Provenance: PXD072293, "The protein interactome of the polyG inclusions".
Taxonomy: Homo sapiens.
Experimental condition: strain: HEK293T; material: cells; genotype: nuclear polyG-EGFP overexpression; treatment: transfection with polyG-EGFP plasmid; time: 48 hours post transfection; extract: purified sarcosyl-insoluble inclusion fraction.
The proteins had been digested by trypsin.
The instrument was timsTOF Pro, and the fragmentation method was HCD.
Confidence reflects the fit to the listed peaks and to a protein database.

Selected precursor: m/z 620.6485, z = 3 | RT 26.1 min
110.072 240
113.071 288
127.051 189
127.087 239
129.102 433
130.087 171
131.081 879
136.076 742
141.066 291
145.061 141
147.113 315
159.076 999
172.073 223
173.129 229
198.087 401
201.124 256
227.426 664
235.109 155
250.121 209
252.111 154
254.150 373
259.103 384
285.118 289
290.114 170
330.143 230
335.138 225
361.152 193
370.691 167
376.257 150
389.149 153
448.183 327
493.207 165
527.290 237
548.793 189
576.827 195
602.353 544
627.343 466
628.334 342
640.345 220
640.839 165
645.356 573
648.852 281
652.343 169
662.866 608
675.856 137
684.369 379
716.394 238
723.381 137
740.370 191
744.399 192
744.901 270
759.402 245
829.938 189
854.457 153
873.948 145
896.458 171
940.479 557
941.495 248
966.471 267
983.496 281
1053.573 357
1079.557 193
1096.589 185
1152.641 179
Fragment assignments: no ion series assigned
Ranking: unidentified